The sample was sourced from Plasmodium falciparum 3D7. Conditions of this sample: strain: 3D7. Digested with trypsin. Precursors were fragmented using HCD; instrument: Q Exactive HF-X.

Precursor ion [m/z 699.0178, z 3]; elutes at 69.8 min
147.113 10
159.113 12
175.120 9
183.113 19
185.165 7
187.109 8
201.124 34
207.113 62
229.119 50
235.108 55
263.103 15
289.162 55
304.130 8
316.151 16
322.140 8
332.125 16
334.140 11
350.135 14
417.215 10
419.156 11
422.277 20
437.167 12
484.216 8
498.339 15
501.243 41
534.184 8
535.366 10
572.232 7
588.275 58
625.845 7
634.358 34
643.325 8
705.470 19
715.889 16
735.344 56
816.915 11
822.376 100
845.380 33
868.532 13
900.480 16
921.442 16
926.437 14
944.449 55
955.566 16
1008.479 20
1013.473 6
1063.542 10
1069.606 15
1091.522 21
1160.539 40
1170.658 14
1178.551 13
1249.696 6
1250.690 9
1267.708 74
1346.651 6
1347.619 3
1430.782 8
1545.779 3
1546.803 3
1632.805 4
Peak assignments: 147.113 -> y1 +K | 422.277 -> y3 +FK | 535.366 -> y4 +I | 705.470 -> y6 +GL | 868.532 -> y7 +Y | 955.566 -> y8 +S | 1069.606 -> y9 +N | 1170.658 -> y10 +T | 1267.708 -> y11 +P | 634.358 -> y11²⁺ | 1430.782 -> y12 +Y | 715.889 -> y12²⁺ | 816.915 -> y14²⁺ +SD | 229.119 -> b2 +ID | 316.151 -> b3 +S | 1249.696 -> y11-H2O | 1250.690 -> y11-NH3 | 625.845 -> y11-NH3²⁺ | 201.124 -> a2 | 304.130 -> int. SFS-H2O | 322.140 -> int. SFS | 332.125 -> int. DSF-H2O | 350.135 -> int. DSF | 437.167 -> int. DSFS
Candidates:
- IDSFSDYPTNSYGLIFKK, 99%
Modifications: none
Elemental formula: C98H143N21O30
Share of listed intensity explained: 34%
Bond coverage: 13 of 17
Protein: Nucleolar protein 56 (PF3D7_1118500, Q8III3)